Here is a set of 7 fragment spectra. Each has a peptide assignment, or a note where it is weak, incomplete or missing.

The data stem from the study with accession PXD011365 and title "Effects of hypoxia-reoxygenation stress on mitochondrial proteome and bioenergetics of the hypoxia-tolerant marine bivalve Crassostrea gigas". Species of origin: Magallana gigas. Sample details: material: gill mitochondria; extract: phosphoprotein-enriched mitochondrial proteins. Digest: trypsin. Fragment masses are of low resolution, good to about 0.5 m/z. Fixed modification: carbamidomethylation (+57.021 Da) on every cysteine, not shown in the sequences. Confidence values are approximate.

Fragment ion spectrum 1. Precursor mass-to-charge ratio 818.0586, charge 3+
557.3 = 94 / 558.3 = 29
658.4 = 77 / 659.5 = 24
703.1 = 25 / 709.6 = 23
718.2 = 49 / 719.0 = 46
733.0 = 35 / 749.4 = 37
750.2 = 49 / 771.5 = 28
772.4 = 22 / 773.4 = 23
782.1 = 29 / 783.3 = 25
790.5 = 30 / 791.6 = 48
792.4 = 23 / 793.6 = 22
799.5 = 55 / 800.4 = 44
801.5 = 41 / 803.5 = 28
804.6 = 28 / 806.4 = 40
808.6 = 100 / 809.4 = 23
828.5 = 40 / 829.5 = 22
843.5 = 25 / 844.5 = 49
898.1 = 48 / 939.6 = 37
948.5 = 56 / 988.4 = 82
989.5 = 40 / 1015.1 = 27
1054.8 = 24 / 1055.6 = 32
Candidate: GPYKECGPVFTEVCGLTPQGQK [fairly high]
Precursor error: -0.9 ppm | Observed mass: 2451.154 Da
Annotated peaks:
557.3	y5
658.4	y6
771.5	y7
828.5	y8
939.6	y17 2+
898.1	b16 2+
948.5	b17 2+
773.4	y14-H2O 2+
733.0	y13 2+ or b13 2+
988.4	b9 or y9
558.3	y5 iso1
829.5	y8 iso1

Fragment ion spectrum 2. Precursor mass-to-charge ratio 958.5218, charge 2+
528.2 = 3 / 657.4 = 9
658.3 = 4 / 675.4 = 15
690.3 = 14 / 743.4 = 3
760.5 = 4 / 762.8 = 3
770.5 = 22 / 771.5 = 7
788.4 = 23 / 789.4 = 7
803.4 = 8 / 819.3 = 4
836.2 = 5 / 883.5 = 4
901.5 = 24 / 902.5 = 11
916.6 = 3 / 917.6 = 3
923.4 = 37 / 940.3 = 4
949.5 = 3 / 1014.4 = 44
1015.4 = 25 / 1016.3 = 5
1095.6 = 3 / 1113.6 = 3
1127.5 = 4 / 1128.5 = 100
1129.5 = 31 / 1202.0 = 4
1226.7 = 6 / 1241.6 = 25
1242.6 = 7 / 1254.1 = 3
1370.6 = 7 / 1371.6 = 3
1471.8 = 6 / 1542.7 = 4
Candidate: LFIATELPDLIADETVR [high]
Precursor error: -0.6 ppm | Observed mass: 1915.029 Da
Annotated peaks:
690.3	y6
803.4	y7
916.6	y8
1128.5	y10
1241.6	y11
1370.6	y12
1471.8	y13
1542.7	y14
675.4	b6
788.4	b7
1113.6	b10
1226.7	b11
1014.4	y9-NH3
528.2	b5-H2O
657.4	b6-H2O
770.5	b7-H2O
1095.6	b10-H2O
760.5	a7
949.5	prec-H2O 2+
771.5	b7-H2O iso1
789.4	b7 iso1
1015.4	y9-NH3 iso1
1129.5	y10 iso1
1242.6	y11 iso1
1371.6	y12 iso1

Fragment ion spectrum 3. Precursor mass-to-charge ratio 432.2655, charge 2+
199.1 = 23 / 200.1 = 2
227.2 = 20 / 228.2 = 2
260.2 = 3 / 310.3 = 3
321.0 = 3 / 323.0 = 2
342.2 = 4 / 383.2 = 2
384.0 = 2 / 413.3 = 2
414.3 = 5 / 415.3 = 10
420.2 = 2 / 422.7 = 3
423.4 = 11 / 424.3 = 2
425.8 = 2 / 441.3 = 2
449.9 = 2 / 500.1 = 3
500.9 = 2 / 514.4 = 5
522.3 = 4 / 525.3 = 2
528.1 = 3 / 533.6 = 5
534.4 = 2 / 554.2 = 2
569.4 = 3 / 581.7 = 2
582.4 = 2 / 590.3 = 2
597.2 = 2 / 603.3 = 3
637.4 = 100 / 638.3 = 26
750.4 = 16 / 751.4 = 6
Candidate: ILDVLYK [high]
Precursor error: +0.0 ppm | Observed mass: 862.516 Da
Annotated peaks:
522.3	y4
637.4	y5
750.4	y6
227.2	b2
342.2	b3
441.3	b4
554.2	b5
199.1	a2
423.4	prec-H2O 2+
638.3	y5 iso1
751.4	y6 iso1

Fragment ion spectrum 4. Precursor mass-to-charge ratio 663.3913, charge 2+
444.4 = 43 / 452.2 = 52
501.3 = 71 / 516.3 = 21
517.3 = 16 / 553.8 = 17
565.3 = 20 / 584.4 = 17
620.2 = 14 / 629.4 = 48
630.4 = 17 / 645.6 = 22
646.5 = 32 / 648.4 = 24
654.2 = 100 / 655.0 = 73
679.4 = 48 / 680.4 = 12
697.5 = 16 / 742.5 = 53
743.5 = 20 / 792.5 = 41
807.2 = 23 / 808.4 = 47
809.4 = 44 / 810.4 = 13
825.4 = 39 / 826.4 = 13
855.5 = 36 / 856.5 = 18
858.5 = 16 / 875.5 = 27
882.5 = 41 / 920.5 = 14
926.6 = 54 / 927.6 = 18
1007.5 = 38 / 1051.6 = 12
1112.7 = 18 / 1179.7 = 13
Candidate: VNSVAILQGPSIK [high]
Precursor error: -2.6 ppm | Observed mass: 1324.768 Da
Annotated peaks:
444.4	y4
501.3	y5
629.4	y6
742.5	y7
855.5	y8
926.6	y9
1112.7	y11
584.4	b6
697.5	b7
825.4	b8
882.5	b9
1179.7	b12
679.4	b7-H2O
808.4	b8-NH3
654.2	prec-H2O 2+
630.4	y6 iso1
743.5	y7 iso1
826.4	b8 iso1
856.5	y8 iso1
927.6	y9 iso1

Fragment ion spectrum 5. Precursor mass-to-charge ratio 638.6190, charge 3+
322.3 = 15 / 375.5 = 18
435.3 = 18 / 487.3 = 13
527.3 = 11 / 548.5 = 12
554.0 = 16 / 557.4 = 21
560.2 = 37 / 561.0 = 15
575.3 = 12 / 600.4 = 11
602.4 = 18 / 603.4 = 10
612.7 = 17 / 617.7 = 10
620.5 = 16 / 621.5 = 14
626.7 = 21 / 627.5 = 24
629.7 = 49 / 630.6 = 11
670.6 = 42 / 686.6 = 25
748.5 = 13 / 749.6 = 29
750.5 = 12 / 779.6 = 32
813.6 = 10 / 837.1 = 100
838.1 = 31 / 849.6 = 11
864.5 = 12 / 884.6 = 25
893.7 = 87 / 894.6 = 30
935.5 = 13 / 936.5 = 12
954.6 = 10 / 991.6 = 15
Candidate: LESSASPEWNDAFMMAK [fairly high]
Precursor error: +0.9 ppm | Observed mass: 1912.835 Da
Annotated peaks:
627.5	y5
813.6	y7
670.6	y11 2+
749.6	y13 2+
575.3	b6
884.6	b16 2+
557.4	y9 2+ or b6-H2O

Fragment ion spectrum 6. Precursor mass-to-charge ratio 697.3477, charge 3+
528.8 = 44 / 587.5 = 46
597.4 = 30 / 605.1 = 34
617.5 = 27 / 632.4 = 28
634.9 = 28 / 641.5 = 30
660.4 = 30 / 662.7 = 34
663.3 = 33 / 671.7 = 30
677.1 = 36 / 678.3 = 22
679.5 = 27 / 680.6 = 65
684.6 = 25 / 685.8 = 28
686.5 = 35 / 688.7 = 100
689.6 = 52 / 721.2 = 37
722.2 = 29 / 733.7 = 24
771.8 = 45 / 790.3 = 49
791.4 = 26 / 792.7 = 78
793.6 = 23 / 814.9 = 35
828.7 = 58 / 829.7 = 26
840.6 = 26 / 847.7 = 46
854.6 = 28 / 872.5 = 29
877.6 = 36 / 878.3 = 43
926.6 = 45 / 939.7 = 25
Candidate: VIQATQPDIVSVELCM[Oxidation]DR [low]
Observed mass: 2089.021 Da
Annotated peaks:
597.4	y4
677.1	y11 2+
939.7	y16 2+
617.5	b12-H2O 2+

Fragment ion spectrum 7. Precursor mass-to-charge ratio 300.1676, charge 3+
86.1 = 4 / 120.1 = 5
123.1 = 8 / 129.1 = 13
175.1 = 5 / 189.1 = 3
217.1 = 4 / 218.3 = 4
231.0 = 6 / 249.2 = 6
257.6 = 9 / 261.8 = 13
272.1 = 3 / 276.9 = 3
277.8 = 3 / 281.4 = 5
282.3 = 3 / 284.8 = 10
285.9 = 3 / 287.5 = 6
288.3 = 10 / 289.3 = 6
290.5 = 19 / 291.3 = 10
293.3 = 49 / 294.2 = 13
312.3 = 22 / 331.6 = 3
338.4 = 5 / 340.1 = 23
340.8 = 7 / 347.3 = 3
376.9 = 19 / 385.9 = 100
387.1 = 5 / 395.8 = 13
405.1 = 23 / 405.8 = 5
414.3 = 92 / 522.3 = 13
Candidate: AGFTPLHR [high]
Precursor error: -1.2 ppm | Observed mass: 897.481 Da
Annotated peaks:
175.1	y1
522.3	y4
261.8	y4 2+
385.9	y6 2+
257.6	y6 3+
414.3	y7 2+
129.1	b2
189.1	b4 2+
312.3	y5 2+ or y2
376.9	y6-H2O 2+ or b4
86.1	Imm-L/I
120.1	Imm-F